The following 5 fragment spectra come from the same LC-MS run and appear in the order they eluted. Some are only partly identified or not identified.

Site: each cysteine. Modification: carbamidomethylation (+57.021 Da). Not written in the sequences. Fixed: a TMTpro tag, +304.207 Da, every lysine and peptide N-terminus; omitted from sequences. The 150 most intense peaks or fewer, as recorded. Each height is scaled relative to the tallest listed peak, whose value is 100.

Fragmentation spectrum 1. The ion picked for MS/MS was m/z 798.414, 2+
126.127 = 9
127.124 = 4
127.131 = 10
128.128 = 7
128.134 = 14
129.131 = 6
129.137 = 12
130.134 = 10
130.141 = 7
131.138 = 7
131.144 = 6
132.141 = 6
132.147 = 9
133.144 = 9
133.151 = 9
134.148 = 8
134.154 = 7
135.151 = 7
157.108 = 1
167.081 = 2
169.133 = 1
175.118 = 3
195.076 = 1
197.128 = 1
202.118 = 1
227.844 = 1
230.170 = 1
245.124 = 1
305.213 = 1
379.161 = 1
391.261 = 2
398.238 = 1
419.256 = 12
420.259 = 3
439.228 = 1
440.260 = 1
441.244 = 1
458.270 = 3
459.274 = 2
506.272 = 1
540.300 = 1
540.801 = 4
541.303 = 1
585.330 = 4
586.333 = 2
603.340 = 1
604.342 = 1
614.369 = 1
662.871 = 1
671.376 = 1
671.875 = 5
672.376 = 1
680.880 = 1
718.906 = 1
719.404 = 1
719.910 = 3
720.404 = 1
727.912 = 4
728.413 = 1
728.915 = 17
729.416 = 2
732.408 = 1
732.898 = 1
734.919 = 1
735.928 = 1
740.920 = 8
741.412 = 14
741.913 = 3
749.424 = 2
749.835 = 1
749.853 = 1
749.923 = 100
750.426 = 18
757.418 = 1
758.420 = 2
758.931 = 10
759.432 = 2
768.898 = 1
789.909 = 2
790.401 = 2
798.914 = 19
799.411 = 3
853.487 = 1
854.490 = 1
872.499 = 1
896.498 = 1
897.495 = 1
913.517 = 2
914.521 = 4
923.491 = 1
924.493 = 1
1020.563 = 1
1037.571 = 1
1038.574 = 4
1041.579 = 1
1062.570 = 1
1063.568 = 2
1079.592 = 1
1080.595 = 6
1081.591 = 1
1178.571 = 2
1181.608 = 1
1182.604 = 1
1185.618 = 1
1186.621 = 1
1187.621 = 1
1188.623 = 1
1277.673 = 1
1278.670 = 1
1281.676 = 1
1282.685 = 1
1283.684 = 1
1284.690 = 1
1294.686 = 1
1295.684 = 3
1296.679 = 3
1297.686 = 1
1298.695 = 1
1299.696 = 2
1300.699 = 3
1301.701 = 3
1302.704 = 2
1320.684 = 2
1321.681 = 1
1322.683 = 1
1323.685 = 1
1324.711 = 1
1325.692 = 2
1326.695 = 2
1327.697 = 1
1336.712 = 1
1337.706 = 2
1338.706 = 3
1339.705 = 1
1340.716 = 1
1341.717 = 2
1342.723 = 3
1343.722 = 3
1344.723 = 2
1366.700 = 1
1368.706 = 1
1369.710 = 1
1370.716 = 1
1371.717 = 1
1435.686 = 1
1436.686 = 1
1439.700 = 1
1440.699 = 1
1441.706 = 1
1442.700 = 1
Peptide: NPS[Phospho]PTTRPVSR (good, 85%)
Assigned peaks:
m/z 126.127: reporter ion
m/z 127.124: reporter ion
m/z 127.131: reporter ion
m/z 128.128: reporter ion
m/z 128.134: reporter ion
m/z 129.131: reporter ion
m/z 129.137: reporter ion
m/z 130.134: reporter ion
m/z 130.141: reporter ion
m/z 131.138: reporter ion
m/z 131.144: reporter ion
m/z 132.141: reporter ion
m/z 132.147: reporter ion
m/z 133.144: reporter ion
m/z 133.151: reporter ion
m/z 134.148: reporter ion
m/z 134.154: reporter ion
m/z 135.151: reporter ion
m/z 157.108: y1-H2O
m/z 175.118: y1
m/z 245.124: y2-NH3
m/z 305.213: whole tag
m/z 391.261: a1
m/z 419.256: b1
m/z 420.259: b1 isotope
m/z 440.260: y4-H2O
m/z 441.244: y4-NH3
m/z 458.270: y4
m/z 459.274: y4 isotope
m/z 540.300: y10-H3PO4++
m/z 585.330: b3-H3PO4
m/z 586.333: b3-H3PO4 isotope
m/z 614.369: y5
m/z 749.424: precursor-H3PO4++
m/z 789.909: precursor-NH3++
m/z 896.498: y8-NH3
m/z 913.517: y8
m/z 1079.592: y10-H3PO4

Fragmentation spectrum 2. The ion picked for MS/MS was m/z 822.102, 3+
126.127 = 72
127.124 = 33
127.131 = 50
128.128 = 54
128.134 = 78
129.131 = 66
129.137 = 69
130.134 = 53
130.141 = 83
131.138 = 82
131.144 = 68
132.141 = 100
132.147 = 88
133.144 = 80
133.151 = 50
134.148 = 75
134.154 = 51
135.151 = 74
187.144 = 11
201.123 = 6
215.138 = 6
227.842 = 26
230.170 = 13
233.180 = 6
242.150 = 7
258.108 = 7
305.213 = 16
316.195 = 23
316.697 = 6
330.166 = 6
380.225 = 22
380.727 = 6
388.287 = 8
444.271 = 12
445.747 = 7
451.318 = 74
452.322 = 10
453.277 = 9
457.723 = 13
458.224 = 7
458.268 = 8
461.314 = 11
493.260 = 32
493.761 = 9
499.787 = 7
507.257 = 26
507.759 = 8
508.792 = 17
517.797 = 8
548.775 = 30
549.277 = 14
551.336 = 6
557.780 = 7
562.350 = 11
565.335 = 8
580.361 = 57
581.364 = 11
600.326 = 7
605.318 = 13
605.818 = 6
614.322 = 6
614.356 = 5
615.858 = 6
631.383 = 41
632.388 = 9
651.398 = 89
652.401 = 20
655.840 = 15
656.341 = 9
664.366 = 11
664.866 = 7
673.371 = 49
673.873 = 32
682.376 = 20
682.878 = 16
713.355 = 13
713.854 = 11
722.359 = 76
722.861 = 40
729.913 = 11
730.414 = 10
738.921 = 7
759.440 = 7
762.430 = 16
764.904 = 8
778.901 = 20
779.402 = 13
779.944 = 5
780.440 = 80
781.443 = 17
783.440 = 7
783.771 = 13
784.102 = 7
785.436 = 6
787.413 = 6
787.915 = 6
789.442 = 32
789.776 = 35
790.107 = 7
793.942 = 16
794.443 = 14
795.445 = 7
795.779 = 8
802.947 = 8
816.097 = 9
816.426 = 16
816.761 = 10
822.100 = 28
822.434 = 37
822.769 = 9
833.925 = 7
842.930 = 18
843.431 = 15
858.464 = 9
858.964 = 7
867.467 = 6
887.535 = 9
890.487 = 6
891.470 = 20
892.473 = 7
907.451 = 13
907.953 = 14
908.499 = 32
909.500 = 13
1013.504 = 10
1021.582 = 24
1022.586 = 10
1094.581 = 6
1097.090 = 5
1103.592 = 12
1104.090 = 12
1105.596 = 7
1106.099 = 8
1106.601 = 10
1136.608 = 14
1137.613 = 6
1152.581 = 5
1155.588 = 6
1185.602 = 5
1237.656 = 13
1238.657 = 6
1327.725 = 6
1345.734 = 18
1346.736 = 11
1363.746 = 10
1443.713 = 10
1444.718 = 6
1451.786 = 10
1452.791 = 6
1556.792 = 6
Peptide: RST[Phospho]QGVTLTDLQEAEK (fair, 65%) or RS[Phospho]TQGVTLTDLQEAEK (speculative, 35%)
Too few site-determining ions to place the modification firmly.
Assigned peaks for the leading candidate:
m/z 126.127: reporter ion
m/z 127.124: reporter ion
m/z 127.131: reporter ion
m/z 128.128: reporter ion
m/z 128.134: reporter ion
m/z 129.131: reporter ion
m/z 129.137: reporter ion
m/z 130.134: reporter ion
m/z 130.141: reporter ion
m/z 131.138: reporter ion
m/z 131.144: reporter ion
m/z 132.141: reporter ion
m/z 132.147: reporter ion
m/z 133.144: reporter ion
m/z 133.151: reporter ion
m/z 134.148: reporter ion
m/z 134.154: reporter ion
m/z 135.151: reporter ion
m/z 187.144: int. TL-CO
m/z 201.123: int. VT
m/z 215.138: int. TL
m/z 242.150: int. LQ
m/z 258.108: int. QE
m/z 305.213: whole tag
m/z 316.195: b3-H3PO4++
m/z 316.697: b3-H3PO4++ isotope
m/z 330.166: int. LTD
m/z 380.225: b4-H3PO4++
m/z 380.727: b4-H3PO4++ isotope
m/z 445.747: y5-H2O++
m/z 451.318: y1
m/z 452.322: y1 isotope
m/z 457.723: b5++
m/z 458.224: int. TDLQ
m/z 458.268: b6-H3PO4++
m/z 461.314: b1
m/z 507.257: b6++
m/z 507.759: b6++ isotope
m/z 508.792: b7-H3PO4++
m/z 548.775: b7-H2O++
m/z 549.277: b7-H2O++ isotope
m/z 557.780: b7++
m/z 562.350: y2-H2O
m/z 565.335: b8-H3PO4++
m/z 580.361: y2
m/z 581.364: y2 isotope
m/z 605.318: b8-H2O++
m/z 605.818: b8-H2O++ isotope
m/z 614.322: b8++
m/z 615.858: b9-H3PO4++
m/z 631.383: b3-H3PO4
m/z 632.388: b3-H3PO4 isotope
m/z 651.398: y3
m/z 652.401: y3 isotope
m/z 655.840: b9-H2O++
m/z 656.341: b9-H2O++ isotope
m/z 673.371: b10-H3PO4++
m/z 673.873: b10-H3PO4++ isotope
m/z 713.355: b10-H2O++
m/z 713.854: b10-H2O++ isotope
m/z 722.359: b10++
m/z 722.861: b10++ isotope
m/z 729.913: b11-H3PO4++
m/z 730.414: b11-H3PO4++ isotope
m/z 759.440: b4-H3PO4
m/z 762.430: y4-H2O
m/z 778.901: b11++
m/z 779.402: b11++ isotope
m/z 780.440: y4
m/z 781.443: y4 isotope
m/z 789.442: precursor-H3PO4+++
m/z 789.776: precursor-H3PO4+++ isotope
m/z 790.107: precursor-H3PO4+++ 2nd isotope
m/z 793.942: b12-H3PO4++
m/z 794.443: b12-H3PO4++ isotope
m/z 816.097: precursor-H2O+++
m/z 816.426: precursor-NH3+++
m/z 816.761: precursor-NH3+++ isotope
m/z 822.100: precursor+++
m/z 822.434: precursor+++ isotope
m/z 822.769: precursor+++ 2nd isotope
m/z 833.925: b12-H2O++
m/z 842.930: b12++
m/z 843.431: b12++ isotope
m/z 858.464: b13-H3PO4++
m/z 858.964: b13-H3PO4++ isotope
m/z 890.487: y5-H2O
m/z 891.470: y5-NH3
m/z 892.473: y5-NH3 isotope
m/z 907.451: b13++
m/z 907.953: b13++ isotope
m/z 908.499: y5
m/z 909.500: y5 isotope
m/z 1013.504: b6
m/z 1021.582: y6
m/z 1022.586: y6 isotope
m/z 1136.608: y7
m/z 1137.613: y7 isotope
m/z 1237.656: y8
m/z 1238.657: y8 isotope
m/z 1345.734: b10-H3PO4
m/z 1346.736: b10-H3PO4 isotope
m/z 1443.713: b10
m/z 1444.718: b10 isotope
m/z 1451.786: y10
m/z 1452.791: y10 isotope
m/z 1556.792: b11

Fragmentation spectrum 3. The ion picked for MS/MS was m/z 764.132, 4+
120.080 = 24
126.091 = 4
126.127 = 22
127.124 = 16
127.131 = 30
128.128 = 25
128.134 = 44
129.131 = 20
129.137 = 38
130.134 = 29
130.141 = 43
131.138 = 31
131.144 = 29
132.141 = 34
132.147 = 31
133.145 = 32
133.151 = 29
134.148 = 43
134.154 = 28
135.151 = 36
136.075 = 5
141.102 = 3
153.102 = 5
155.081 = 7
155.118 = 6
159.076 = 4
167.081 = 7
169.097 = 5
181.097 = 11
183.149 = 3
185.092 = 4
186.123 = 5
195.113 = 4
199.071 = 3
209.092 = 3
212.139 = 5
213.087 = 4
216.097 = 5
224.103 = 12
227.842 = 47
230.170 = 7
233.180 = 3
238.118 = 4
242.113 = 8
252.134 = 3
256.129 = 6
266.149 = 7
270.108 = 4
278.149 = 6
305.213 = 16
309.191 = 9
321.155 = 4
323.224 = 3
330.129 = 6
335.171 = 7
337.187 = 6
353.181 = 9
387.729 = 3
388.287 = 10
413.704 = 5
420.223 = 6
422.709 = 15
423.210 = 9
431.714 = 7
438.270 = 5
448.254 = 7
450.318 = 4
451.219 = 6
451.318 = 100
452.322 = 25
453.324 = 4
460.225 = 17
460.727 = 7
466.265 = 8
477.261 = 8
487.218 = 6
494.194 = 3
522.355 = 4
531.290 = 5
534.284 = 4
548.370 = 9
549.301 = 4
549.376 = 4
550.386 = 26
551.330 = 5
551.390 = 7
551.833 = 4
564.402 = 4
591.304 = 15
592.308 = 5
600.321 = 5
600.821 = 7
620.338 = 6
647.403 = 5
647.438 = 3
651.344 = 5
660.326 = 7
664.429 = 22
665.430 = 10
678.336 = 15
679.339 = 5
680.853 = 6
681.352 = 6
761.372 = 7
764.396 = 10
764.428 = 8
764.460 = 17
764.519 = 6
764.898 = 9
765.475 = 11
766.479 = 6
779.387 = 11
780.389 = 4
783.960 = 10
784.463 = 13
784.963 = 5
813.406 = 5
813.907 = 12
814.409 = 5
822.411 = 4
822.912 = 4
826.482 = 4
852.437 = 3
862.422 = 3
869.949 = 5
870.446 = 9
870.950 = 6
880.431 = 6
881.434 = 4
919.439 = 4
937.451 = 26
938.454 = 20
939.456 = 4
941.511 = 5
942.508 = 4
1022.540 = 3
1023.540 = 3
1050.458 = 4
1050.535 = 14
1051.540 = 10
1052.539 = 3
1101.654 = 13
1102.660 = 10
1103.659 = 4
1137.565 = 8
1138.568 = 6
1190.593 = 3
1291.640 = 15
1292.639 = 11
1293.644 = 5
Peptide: GDGGSTTGLSAT[Phospho]PPASLPGS[Phospho]LTNVK (fair, 75%) or GDGGSTTGLSAT[Phospho]PPASLPGSLT[Phospho]NVK (speculative, 15%)
Too few site-determining ions to place the modification firmly.
Assigned peaks for the leading candidate:
m/z 126.127: reporter ion
m/z 127.124: reporter ion
m/z 127.131: reporter ion
m/z 128.128: reporter ion
m/z 128.134: reporter ion
m/z 129.131: reporter ion
m/z 129.137: reporter ion
m/z 130.134: reporter ion
m/z 130.141: reporter ion
m/z 131.138: reporter ion
m/z 131.144: reporter ion
m/z 132.141: reporter ion
m/z 132.147: reporter ion
m/z 133.145: reporter ion
m/z 133.151: reporter ion
m/z 134.148: reporter ion
m/z 134.154: reporter ion
m/z 135.151: reporter ion
m/z 238.118: int. PAS-H2O
m/z 256.129: int. PAS
m/z 266.149: int. PPA
m/z 305.213: whole tag
m/z 353.181: int. PPAS
m/z 451.318: y1
m/z 452.322: y1 isotope
m/z 453.324: y1 2nd isotope
m/z 466.265: int. PPASL
m/z 477.261: b2
m/z 534.284: b3
m/z 550.386: y2
m/z 551.330: y8-H3PO4++
m/z 551.390: y2 isotope
m/z 551.833: y8-H3PO4++ isotope
m/z 591.304: b4
m/z 592.308: b4 isotope
m/z 600.321: y8++
m/z 647.403: y3-NH3
m/z 660.326: b5-H2O
m/z 664.429: y3
m/z 665.430: y3 isotope
m/z 678.336: b5
m/z 679.339: b5 isotope
m/z 761.372: b6-H2O
m/z 779.387: b6
m/z 780.389: b6 isotope
m/z 783.960: y13-H3PO4++
m/z 784.463: y13-H3PO4++ isotope
m/z 784.963: y13-H3PO4++ 2nd isotope
m/z 852.437: a7
m/z 862.422: b7-H2O
m/z 880.431: b7
m/z 881.434: b7 isotope
m/z 919.439: b8-H2O
m/z 937.451: b8
m/z 938.454: b8 isotope
m/z 939.456: b8 2nd isotope
m/z 1022.540: a9
m/z 1023.540: a9 isotope
m/z 1050.535: b9
m/z 1051.540: b9 isotope
m/z 1052.539: b9 2nd isotope
m/z 1101.654: y8-H3PO4
m/z 1102.660: y8-H3PO4 isotope
m/z 1103.659: y8-H3PO4 2nd isotope
m/z 1137.565: b10
m/z 1138.568: b10 isotope
m/z 1190.593: b11-H2O
m/z 1291.640: b12-H3PO4
m/z 1292.639: b12-H3PO4 isotope
m/z 1293.644: b12-H3PO4 2nd isotope

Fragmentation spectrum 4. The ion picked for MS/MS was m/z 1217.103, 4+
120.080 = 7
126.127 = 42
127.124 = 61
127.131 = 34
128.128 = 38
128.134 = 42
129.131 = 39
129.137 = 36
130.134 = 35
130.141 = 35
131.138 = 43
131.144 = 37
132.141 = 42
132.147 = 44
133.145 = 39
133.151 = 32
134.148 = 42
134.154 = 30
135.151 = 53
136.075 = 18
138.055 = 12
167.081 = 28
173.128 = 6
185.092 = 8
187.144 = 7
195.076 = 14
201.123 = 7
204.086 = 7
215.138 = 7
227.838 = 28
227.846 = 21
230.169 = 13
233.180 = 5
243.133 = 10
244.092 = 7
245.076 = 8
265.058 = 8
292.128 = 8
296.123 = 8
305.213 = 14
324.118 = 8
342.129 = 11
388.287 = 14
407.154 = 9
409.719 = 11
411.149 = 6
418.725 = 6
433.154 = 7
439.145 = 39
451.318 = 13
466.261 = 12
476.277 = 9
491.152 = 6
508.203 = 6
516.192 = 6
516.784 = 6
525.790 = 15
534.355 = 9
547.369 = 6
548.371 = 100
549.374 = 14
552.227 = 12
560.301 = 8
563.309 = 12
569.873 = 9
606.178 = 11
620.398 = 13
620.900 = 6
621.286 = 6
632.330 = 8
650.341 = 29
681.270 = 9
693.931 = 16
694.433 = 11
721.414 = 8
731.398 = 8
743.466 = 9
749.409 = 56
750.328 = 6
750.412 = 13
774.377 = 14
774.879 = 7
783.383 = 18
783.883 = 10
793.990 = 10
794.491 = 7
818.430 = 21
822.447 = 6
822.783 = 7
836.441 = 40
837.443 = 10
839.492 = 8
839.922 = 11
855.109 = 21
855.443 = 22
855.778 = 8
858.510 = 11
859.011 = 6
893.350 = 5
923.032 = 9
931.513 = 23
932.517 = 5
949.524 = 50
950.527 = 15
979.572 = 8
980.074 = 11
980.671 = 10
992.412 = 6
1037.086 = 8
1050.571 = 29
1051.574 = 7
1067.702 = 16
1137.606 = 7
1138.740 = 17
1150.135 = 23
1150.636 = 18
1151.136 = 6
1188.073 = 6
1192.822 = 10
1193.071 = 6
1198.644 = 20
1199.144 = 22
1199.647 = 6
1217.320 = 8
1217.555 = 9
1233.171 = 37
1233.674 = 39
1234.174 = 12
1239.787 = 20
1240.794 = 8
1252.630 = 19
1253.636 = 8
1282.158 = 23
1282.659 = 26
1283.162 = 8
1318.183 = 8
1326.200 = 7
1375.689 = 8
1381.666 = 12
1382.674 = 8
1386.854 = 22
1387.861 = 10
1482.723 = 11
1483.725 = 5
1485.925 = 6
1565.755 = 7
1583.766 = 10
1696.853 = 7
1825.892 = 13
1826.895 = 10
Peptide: GNSSVSITSDETTLEYQDAPS[Phospho]PEDLEETVFTASKPK (firm, 99%)
Assigned peaks:
m/z 120.080: imm F
m/z 126.127: reporter ion
m/z 127.124: reporter ion
m/z 127.131: reporter ion
m/z 128.128: reporter ion
m/z 128.134: reporter ion
m/z 129.131: reporter ion
m/z 129.137: reporter ion
m/z 130.134: reporter ion
m/z 130.141: reporter ion
m/z 131.138: reporter ion
m/z 131.144: reporter ion
m/z 132.141: reporter ion
m/z 132.147: reporter ion
m/z 133.145: reporter ion
m/z 133.151: reporter ion
m/z 134.148: reporter ion
m/z 134.154: reporter ion
m/z 135.151: reporter ion
m/z 136.075: imm Y
m/z 173.128: int. SI-CO
m/z 187.144: int. IT-CO
m/z 201.123: int. SI
m/z 215.138: int. IT
m/z 243.133: int. LE
m/z 244.092: int. QD
m/z 245.076: int. DE
m/z 265.058: int. PS[Phospho]
m/z 292.128: int. YQ
m/z 305.213: whole tag
m/z 324.118: int. PED-H2O
m/z 342.129: int. PED
m/z 407.154: int. YQD
m/z 433.154: int. TSDE
m/z 451.318: y1
m/z 476.277: b2
m/z 491.152: int. PS[Phospho]PE
m/z 534.355: y4++
m/z 548.371: y2
m/z 549.374: y2 isotope
m/z 563.309: b3
m/z 569.873: y5++
m/z 606.178: int. PS[Phospho]PED
m/z 620.398: y6++
m/z 620.900: y6++ isotope
m/z 632.330: b4-H2O
m/z 650.341: b4
m/z 693.931: y7++
m/z 694.433: y7++ isotope
m/z 721.414: a5
m/z 731.398: b5-H2O
m/z 743.466: y8++
m/z 749.409: b5
m/z 750.412: b5 isotope
m/z 793.990: y9++
m/z 794.491: y9++ isotope
m/z 818.430: b6-H2O
m/z 836.441: b6
m/z 837.443: b6 isotope
m/z 855.109: y17+++
m/z 855.443: y17+++ isotope
m/z 855.778: y17+++ 2nd isotope
m/z 858.510: y10++
m/z 859.011: y10++ isotope
m/z 923.032: y11++
m/z 931.513: b7-H2O
m/z 932.517: b7-H2O isotope
m/z 949.524: b7
m/z 950.527: b7 isotope
m/z 979.572: y12++
m/z 980.074: y12++ isotope
m/z 980.671: y3
m/z 1037.086: y13++
m/z 1050.571: b8
m/z 1051.574: b8 isotope
m/z 1067.702: y4
m/z 1137.606: b9
m/z 1138.740: y5
m/z 1150.135: y15++
m/z 1150.636: y15++ isotope
m/z 1151.136: y15++ 2nd isotope
m/z 1233.171: y17-H3PO4++
m/z 1233.674: y17-H3PO4++ isotope
m/z 1234.174: y17-H3PO4++ 2nd isotope
m/z 1239.787: y6
m/z 1240.794: y6 isotope
m/z 1252.630: b10
m/z 1253.636: b10 isotope
m/z 1282.158: y17++
m/z 1282.659: y17++ isotope
m/z 1283.162: y17++ 2nd isotope
m/z 1326.200: y19-H3PO4++
m/z 1381.666: b11
m/z 1382.674: b11 isotope
m/z 1386.854: y7
m/z 1387.861: y7 isotope
m/z 1482.723: b12
m/z 1483.725: b12 isotope
m/z 1485.925: y8
m/z 1565.755: b13-H2O
m/z 1583.766: b13
m/z 1696.853: b14
m/z 1825.892: b15
m/z 1826.895: b15 isotope

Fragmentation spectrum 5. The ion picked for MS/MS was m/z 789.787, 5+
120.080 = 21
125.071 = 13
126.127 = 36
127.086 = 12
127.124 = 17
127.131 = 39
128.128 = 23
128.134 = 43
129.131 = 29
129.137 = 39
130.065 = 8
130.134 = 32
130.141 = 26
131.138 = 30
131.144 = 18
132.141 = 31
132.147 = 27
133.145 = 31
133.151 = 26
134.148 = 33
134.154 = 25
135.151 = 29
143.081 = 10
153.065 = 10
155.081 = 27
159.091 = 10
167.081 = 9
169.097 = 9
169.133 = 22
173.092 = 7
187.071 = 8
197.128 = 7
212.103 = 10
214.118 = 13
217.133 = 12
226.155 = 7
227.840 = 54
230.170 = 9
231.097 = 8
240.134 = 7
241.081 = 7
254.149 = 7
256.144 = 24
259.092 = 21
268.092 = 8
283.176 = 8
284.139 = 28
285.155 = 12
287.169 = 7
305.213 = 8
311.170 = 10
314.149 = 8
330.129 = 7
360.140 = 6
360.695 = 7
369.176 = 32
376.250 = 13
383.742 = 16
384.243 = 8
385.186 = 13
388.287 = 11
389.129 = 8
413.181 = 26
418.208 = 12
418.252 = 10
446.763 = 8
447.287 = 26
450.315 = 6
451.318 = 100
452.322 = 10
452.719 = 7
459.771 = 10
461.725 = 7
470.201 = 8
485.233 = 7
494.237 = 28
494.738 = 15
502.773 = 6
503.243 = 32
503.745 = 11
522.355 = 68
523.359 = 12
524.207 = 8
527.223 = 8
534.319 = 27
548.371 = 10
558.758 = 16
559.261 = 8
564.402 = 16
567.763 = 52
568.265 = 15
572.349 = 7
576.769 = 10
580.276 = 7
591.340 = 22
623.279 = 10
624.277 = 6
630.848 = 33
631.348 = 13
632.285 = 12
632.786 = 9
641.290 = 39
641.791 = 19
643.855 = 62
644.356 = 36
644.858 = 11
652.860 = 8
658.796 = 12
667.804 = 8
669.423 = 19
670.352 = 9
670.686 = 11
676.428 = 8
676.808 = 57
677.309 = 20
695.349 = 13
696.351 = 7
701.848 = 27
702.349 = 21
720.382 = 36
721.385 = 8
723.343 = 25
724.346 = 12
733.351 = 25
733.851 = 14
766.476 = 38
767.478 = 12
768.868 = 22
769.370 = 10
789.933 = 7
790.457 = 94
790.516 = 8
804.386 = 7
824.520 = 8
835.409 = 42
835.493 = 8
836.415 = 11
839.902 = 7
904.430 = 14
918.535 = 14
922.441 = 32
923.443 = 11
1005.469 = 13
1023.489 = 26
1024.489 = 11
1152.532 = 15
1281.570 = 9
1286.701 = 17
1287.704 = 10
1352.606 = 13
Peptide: AASGEDSTEEALAAAAAPWEGGPVPGVDTS[Phospho]PFAK (firm, 98%)
Assigned peaks:
m/z 120.080: imm F
m/z 126.127: reporter ion
m/z 127.124: reporter ion
m/z 127.131: reporter ion
m/z 128.128: reporter ion
m/z 128.134: reporter ion
m/z 129.131: reporter ion
m/z 129.137: reporter ion
m/z 130.134: reporter ion
m/z 130.141: reporter ion
m/z 131.138: reporter ion
m/z 131.144: reporter ion
m/z 132.141: reporter ion
m/z 132.147: reporter ion
m/z 133.145: reporter ion
m/z 133.151: reporter ion
m/z 134.148: reporter ion
m/z 134.154: reporter ion
m/z 135.151: reporter ion
m/z 159.091: imm W
m/z 212.103: int. GGP
m/z 214.118: int. AAA
m/z 240.134: int. AAP
m/z 254.149: int. GPV
m/z 285.155: int. AAAA
m/z 305.213: whole tag
m/z 311.170: int. AAAP
m/z 330.129: int. EEA
m/z 360.140: int. TEE
m/z 369.176: int. PGVD
m/z 376.250: b1
m/z 383.742: y4++
m/z 384.243: y4++ isotope
m/z 389.129: int. SGED
m/z 413.181: int. PWE
m/z 418.252: y5-H3PO4++
m/z 447.287: b2
m/z 451.318: y1
m/z 452.322: y1 isotope
m/z 470.201: int. PWEG
m/z 522.355: y2
m/z 523.359: y2 isotope
m/z 527.223: int. PWEGG
m/z 534.319: b3
m/z 591.340: b4
m/z 624.277: int. PWEGGP
m/z 652.860: y10-H3PO4++
m/z 669.423: y3
m/z 701.848: y10++
m/z 702.349: y10++ isotope
m/z 720.382: b5
m/z 721.385: b5 isotope
m/z 766.476: y4
m/z 767.478: y4 isotope
m/z 835.409: b6
m/z 835.493: y5-H3PO4
m/z 836.415: b6 isotope
m/z 904.430: b7-H2O
m/z 922.441: b7
m/z 923.443: b7 isotope
m/z 1005.469: b8-H2O
m/z 1023.489: b8
m/z 1024.489: b8 isotope
m/z 1152.532: b9
m/z 1281.570: b10
m/z 1352.606: b11

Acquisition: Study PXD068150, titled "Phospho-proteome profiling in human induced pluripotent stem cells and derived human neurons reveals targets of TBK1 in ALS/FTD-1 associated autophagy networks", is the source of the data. The specimen is from Homo sapiens. The study identifies TBK1 phosphorylation targets linked to ALS/FTD by comparing isogenic induced pluripotent stem cell lines with different TBK1 genotypes, both as proliferating stem cells and as induced excitatory neurons. Samples were multiplexed with TMTpro 18-plex labels and analysed by phosphoproteomics normalised to protein abundance. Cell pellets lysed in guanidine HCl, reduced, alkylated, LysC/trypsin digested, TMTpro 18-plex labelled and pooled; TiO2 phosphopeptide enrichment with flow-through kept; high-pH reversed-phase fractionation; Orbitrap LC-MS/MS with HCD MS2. Sample details: method: TMTpro 18-plex, Orbitrap HCD MS2. The proteins had been digested by trypsin. The fragmentation method was HCD.